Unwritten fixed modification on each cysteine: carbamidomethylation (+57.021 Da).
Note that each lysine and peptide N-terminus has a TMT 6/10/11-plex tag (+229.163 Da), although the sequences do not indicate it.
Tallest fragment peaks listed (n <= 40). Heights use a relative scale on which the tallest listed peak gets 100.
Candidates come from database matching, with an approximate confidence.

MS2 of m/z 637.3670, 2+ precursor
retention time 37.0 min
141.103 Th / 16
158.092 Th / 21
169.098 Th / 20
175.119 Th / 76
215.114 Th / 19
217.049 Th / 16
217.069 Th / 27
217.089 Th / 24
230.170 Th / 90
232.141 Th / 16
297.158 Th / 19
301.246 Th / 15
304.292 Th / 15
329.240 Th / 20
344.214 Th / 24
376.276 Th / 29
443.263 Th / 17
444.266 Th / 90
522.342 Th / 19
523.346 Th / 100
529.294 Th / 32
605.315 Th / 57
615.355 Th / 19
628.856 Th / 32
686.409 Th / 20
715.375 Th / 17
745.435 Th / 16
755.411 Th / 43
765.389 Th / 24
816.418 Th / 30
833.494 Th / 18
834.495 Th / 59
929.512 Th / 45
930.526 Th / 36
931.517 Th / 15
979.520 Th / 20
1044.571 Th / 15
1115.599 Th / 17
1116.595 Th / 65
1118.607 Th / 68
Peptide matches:
* NGQWTLIGR (prob. 0.99)
Elemental formula: C54[13C]4H93N16[15N]O15
Calculated mass: 1272.7142 Da
Error: +4.1 ppm
Share of listed intensity explained: 34%
Bonds covered: 7 of 8
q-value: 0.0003
Protein match: Peptidylglycine alpha-amidating monooxygenase (Pam, P14925)
Position in protein: 257-265
Taxon: Rattus norvegicus
Annotated peaks:
141.103 Th / 16 <n/a>
158.092 Th / 21 <y(1)-NH3>
169.098 Th / 20 <n/a>
175.119 Th / 76 <y(1)>
215.114 Th / 19 <y(2)-NH3>
217.049 Th / 16 <n/a>
217.069 Th / 27 <n/a>
217.089 Th / 24 <n/a>
230.170 Th / 90 <tag ion>
232.141 Th / 16 <y(2)>
297.158 Th / 19 <n/a>
301.246 Th / 15 <n/a>
304.292 Th / 15 <n/a>
329.240 Th / 20 <n/a>
344.214 Th / 24 <b(1)>
376.276 Th / 29 <n/a>
443.263 Th / 17 <n/a>
444.266 Th / 90 <n/a>
522.342 Th / 19 <n/a>
523.346 Th / 100 <n/a>
529.294 Th / 32 <b(3)>
605.315 Th / 57 <n/a>
615.355 Th / 19 <n/a>
628.856 Th / 32 <p-NH3²⁺>
686.409 Th / 20 <n/a>
715.375 Th / 17 <b(4)>
745.435 Th / 16 <y(6)>
755.411 Th / 43 <n/a>
765.389 Th / 24 <n/a>
816.418 Th / 30 <b(5)>
833.494 Th / 18 <n/a>
834.495 Th / 59 <n/a>
929.512 Th / 45 <b(6)>
930.526 Th / 36 <y(8)>
931.517 Th / 15 <n/a>
979.520 Th / 20 <n/a>
1044.571 Th / 15 <n/a>
1115.599 Th / 17 <n/a>
1116.595 Th / 65 <n/a>
1118.607 Th / 68 <n/a>

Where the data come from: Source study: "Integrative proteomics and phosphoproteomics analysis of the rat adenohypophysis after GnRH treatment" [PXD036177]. Species sampled: Rattus norvegicus. Sample details: material: adenohypophysis; multiplexed conditions: negative control and GnRH (gonadorelin) treated. Enzyme used for proteolysis: trypsin. The instrument was Q Exactive HF, and the fragmentation method was HCD.